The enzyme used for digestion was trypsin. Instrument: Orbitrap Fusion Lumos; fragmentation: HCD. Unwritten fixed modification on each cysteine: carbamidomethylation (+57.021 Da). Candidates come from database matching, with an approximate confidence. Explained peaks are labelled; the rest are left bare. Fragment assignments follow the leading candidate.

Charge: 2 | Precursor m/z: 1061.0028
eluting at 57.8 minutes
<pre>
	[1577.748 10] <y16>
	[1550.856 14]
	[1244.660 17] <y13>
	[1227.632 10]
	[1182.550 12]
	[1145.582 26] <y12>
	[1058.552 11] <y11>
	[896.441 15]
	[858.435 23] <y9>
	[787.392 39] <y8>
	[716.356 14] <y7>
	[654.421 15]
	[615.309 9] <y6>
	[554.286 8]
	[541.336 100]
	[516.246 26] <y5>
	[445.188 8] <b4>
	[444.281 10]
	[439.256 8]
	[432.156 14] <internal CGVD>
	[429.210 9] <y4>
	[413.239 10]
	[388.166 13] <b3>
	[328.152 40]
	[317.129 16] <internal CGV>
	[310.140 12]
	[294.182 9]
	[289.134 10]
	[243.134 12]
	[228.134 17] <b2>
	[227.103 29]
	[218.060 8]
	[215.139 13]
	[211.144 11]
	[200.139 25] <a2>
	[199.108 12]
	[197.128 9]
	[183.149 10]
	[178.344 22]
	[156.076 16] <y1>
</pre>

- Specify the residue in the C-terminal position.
  Histidine, H.

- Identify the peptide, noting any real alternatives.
  NICGVDSMVSTVAATVSTTAH
Estimated confidence: 0.99

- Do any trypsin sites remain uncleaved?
  None were missed.

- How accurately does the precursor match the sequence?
  Theoretical m/z = 1061.0012, thus error = +1.5 ppm.

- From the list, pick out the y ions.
  y1, y4, y5, y6, y7, y8, y9, y11, y12, y13 and y16.

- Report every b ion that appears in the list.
  b2, b3 and b4.